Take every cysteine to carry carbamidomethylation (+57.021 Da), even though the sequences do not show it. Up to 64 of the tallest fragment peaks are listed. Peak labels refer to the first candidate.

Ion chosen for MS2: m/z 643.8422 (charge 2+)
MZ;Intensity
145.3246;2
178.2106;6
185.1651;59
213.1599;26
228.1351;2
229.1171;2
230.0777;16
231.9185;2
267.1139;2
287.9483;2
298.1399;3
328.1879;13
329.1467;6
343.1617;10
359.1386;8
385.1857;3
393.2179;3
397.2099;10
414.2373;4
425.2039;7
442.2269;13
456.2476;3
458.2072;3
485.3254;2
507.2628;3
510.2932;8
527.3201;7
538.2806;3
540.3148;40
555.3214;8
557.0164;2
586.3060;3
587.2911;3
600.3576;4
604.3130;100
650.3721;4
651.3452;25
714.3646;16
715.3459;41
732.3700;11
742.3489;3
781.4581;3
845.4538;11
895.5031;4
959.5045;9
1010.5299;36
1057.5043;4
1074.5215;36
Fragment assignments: y(3) at 393.2179, y(4) at 507.2628, y(5) at 604.3130, y(6) at 732.3700, y(7) at 845.4538, y(8) at 959.5045, y(9) at 1074.5215, y(10)++ at 587.2911, b(2) at 213.1599, b(3) at 328.1879, b(4) at 442.2269, b(5) at 555.3214, y(5)-CH4SO at 540.3148, y(6)-NH3 at 715.3459, y(7)-CH4SO at 781.4581, y(8)-CH4SO at 895.5031, y(9)-CH4SO at 1010.5299, y(9)-NH3 at 1057.5043, b(4)-NH3 at 425.2039, b(5)-NH3 at 538.2806, a(2) at 185.1651, a(4) at 414.2373, a(5) at 527.3201, int. NI at 228.1351, int. N(deam)N at 230.0777, int. VN(deam)N at 329.1467, int. N(deam)NI at 343.1617, int. PNM(ox) at 359.1386, int. PNM(ox)V at 458.2072
Peptide call: LVN(deam)NIQPNM(ox)VK
Estimated probability: 0.99
Modified residues: deamidation on N3 and oxidation on M9
Molecular formula: C55H95N15O18S
Calculated mass: 1285.6700 Da
Mass error: -0.1 ppm
Share of listed intensity explained: 83%
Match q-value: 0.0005
Protein: Transgelin (LOC113494779, A0A7E5VL65)
Organism: Trichoplusia ni
Measured neutral mass: 1285.670 Da
Residues whose order the peaks leave open: M9-K11

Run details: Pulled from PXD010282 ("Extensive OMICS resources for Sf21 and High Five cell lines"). The study covers Spodoptera frugiperda and Trichoplusia ni. Conditions of this sample: strain: High Five; material: cells; extract: tryptic peptides, high pH reversed-phase prefractionated; method: MaxQuant Andromeda peak list, HCD FTMS. Enzymatic digestion was performed using trypsin. Multiply charged fragments may be listed at their singly charged m/z, since the data were charge-deconvoluted.